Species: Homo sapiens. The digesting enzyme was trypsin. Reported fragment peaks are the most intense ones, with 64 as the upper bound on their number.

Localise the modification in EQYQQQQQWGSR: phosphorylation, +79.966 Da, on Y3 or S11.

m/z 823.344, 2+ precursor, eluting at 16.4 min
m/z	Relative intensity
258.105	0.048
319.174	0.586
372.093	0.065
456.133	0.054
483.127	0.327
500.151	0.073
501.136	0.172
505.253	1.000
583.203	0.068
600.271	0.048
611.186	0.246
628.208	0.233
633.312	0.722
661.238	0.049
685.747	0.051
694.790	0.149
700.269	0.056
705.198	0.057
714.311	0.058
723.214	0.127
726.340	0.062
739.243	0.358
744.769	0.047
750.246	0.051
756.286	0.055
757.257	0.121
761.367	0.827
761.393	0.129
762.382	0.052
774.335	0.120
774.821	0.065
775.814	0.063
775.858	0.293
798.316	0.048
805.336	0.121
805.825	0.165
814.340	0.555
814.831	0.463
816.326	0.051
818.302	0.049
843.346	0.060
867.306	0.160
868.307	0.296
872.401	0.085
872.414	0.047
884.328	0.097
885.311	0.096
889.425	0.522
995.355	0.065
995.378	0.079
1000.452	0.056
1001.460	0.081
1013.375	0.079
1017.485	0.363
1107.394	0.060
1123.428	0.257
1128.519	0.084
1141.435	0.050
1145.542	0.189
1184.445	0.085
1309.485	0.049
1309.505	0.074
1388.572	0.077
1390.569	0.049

The modification must be on Y3, not on S11, to fit y4 at 505.253, y5 at 633.312 and y6 at 761.367. EQY[Phospho]QQQQQWGSR, modified at Y3.

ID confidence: 0.99
Explained peaks: 319.174: y3, 505.253: y4, 633.312: y5, 761.367: y6, 889.425: y7, 1017.485: y8, 1145.542: y9, 1388.572: y10, 694.790: y10++, 258.105: b2, 501.136: b3, 757.257: b5, 885.311: b6, 1013.375: b7, 1141.435: b8, 872.401: y7-NH3, 1000.452: y8-NH3, 1128.519: y9-NH3, 483.127: b3-H2O, 611.186: b4-H2O, 739.243: b5-H2O, 867.306: b6-H2O, 995.355: b7-H2O, 1123.428: b8-H2O, 1309.505: b9-H2O, 814.340: p-H2O++, 814.831: p-NH3++, 372.093: int QY[Phospho], 500.151: int QY[Phospho]Q, 628.208: int QY[Phospho]QQ